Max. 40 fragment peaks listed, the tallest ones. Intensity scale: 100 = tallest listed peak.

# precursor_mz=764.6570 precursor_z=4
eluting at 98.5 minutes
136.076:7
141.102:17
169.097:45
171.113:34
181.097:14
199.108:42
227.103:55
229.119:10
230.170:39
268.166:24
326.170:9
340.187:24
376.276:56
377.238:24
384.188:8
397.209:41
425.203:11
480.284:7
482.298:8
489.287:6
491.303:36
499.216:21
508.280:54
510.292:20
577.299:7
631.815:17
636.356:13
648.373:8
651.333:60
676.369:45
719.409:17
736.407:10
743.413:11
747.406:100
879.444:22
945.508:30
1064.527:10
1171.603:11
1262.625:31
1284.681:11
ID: (+229.16)-FMPAAPTPELPAVELPTGQDLC(+57.02)DK(+229.16)
Reliability: 99%
Mods: a TMT 6/10/11-plex tag on the N-terminus, carbamidomethylation on C22 and a TMT 6/10/11-plex tag on K24
Chemical formula: C131[13C]8H221N29[15N]2O41S2
Explained intensity: 94%
Cleavages seen: 13 of 23
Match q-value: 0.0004
Organism: Felis catus
Measured neutral mass: 3054.599 Da
Termini: one end was not made by the enzyme
Order taken from the database: P3-A4, P6-T7, P8-E9, P11-L15, P16-T17, G18-Q19, D20-L21
Labelled peaks: 376.276 [y(1)], 491.303 [y(2)], 651.333 [y(3)], 326.170 [y(3)^2+], 879.444 [y(5)], 1064.527 [y(7)], 1262.625 [y(9)], 631.815 [y(9)^2+], 377.238 [b(1)], 508.280 [b(2)], 676.369 [b(4)], 747.406 [b(5)], 945.508 [b(7)], 1171.603 [b(9)], 1284.681 [b(10)], 480.284 [a(2)], 648.373 [a(4)], 719.409 [a(5)], 141.102 [int PA-CO], 169.097 [int PA], 171.113 [int AV], 181.097 [int PT-H2O], 199.108 [int PT], 227.103 [int PE], 229.119 [int VE], 268.166 [int PAV], 340.187 [int PEL], 384.188 [int PTGQ], 397.209 [int PAVE], 425.203 [int PTPE], 499.216 [int PTGQD], 510.292 [int PAVEL], 230.170 [intact tag]

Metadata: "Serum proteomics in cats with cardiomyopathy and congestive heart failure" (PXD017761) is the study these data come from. The sample is from Felis catus. Experimental condition: material: serum. Proteolysis was carried out with trypsin. Data were collected on Q Exactive.